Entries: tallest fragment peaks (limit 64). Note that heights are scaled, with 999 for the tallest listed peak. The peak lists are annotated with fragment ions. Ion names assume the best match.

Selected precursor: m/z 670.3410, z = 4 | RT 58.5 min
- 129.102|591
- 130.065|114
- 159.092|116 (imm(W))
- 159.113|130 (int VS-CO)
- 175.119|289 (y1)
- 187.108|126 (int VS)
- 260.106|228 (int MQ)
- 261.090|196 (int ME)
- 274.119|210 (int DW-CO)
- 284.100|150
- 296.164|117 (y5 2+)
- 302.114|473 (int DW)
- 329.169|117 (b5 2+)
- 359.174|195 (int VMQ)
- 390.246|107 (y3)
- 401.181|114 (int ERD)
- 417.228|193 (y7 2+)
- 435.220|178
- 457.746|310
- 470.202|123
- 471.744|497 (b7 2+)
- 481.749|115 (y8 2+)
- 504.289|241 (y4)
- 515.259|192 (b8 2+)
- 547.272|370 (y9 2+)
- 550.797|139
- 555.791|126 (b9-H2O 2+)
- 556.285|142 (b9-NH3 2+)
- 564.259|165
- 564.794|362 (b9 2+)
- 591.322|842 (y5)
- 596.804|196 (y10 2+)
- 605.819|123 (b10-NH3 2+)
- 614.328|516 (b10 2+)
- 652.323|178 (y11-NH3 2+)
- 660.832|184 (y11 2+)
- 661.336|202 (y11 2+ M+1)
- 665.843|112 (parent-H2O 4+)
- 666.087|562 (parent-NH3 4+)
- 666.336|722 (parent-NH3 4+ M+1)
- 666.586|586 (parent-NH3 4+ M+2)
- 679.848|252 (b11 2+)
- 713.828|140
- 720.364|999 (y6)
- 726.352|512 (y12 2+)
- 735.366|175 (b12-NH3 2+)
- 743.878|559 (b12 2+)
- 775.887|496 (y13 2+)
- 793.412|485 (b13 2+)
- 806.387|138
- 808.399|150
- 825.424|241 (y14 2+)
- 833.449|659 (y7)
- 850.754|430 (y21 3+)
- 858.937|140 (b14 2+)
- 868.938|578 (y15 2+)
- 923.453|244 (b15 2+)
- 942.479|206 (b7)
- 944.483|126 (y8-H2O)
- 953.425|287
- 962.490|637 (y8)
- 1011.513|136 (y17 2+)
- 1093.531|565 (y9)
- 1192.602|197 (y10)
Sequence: KQERDWVSVVMQVMELESNSKR (99%)
Modified residues: none
Formula: C113H188N34O37S2
Calculated mass: 2677.3316 Da
Error: +1.2 ppm
Protein's organism: Homo sapiens
Order taken from the database: Q2-D5, W6-V7, S20-K21

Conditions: Origin (species): Homo sapiens. Proteins were digested with trypsin. MS2 fragmentation method: HCD.